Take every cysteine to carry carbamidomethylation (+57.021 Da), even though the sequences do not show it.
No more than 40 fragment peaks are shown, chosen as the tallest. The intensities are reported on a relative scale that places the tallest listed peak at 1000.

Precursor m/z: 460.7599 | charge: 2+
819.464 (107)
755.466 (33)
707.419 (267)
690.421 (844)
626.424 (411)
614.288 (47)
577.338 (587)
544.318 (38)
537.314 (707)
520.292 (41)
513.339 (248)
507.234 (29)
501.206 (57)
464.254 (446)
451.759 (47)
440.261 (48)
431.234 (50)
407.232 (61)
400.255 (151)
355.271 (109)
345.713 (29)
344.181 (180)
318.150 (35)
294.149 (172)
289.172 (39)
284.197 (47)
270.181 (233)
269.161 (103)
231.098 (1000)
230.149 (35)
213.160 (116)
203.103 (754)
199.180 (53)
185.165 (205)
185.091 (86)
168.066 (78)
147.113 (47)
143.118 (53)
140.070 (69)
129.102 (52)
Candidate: TEILGLM(ox)K
Confidence in the match: 0.99
Molecular formula: C40H73N9O13S; Mass error: +0.4 ppm; Cleavages seen: 7 of 7; Protein match: NAD-specific glutamate dehydrogenase (gdhB, A0A0D8FYP6); Organism: Ferrimicrobium acidiphilum; Order not fixed by the main ion series: none
Assigned peaks:
147.113 y1+
294.149 y2+
407.232 y3+
464.254 y4+
577.338 y5+
289.172 y5++
690.421 y6+
345.713 y6++
819.464 y7+
231.098 b2+
344.181 b3+
129.102 y1-H2O+
230.149 y2-CH4SO+
400.255 y4-CH4SO+
513.339 y5-CH4SO+
626.424 y6-CH4SO+
755.466 y7-CH4SO+
203.103 a2+
451.759 parent-H2O++
284.197 int ILG
318.150 int GLM(ox)
431.234 int LGLM(ox)

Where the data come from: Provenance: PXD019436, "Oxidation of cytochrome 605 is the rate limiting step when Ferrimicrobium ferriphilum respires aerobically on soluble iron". Species of origin: Ferrimicrobium acidiphilum DSM 19497. Conditions of this sample: strain: DSM 19497; material: cells. Proteolysis was carried out with trypsin. Instrument: Orbitrap Fusion, HCD.